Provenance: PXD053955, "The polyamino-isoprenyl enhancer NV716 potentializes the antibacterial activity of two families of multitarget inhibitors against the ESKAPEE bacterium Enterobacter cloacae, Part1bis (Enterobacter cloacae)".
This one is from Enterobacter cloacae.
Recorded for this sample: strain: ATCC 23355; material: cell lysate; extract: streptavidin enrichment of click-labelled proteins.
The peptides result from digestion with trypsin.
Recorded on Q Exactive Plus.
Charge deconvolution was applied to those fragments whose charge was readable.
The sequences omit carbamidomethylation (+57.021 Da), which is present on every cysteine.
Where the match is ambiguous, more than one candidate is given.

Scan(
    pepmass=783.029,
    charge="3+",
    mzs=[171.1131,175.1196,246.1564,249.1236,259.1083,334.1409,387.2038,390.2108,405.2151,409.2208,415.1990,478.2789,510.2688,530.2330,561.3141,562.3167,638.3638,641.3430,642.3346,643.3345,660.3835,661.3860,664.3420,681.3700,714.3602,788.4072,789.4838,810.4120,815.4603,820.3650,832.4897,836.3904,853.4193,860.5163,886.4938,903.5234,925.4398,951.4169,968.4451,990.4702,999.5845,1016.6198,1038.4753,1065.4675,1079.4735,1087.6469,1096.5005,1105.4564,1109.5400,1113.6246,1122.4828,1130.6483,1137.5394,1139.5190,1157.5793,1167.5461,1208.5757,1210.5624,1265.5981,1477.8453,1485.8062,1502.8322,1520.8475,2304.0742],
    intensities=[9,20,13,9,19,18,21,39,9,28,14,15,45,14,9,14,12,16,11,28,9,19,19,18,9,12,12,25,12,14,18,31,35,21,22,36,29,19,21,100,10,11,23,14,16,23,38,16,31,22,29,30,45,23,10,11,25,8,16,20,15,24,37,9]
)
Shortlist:
1. AVGLHYFSDFAGNDGDK(+43.01)TYAR | probable
Formula: C104H147N29O34; Explained intensity: 45%; Cleavages seen: 15 of 20; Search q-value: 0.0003; Protein: Porin OmpF (ompF, A0A7H8UKZ6); Location: 38-58; Organism: Enterobacter cloacae; Measured neutral mass: 2346.065 Da; Stretches of unproven order: A1-V2, G3-H5, S8-D9, G15-D16
Assigned peaks:
171.1131  b2
175.1196  y1
246.1564  y2
334.1409  internal DFA
409.2208  y3
478.2789  b5
510.2688  y4
641.3430  b6
664.3420  y5-NH3
681.3700  y5
788.4072  b7
836.3904  y7-NH3
853.4193  y7
951.4169  y8-NH3
968.4451  y8
990.4702  b9
1065.4675  y9-NH3
1109.5400  a10
1122.4828  y10-NH3
1137.5394  b10
1139.5190  y10
1208.5757  b11
1265.5981  b12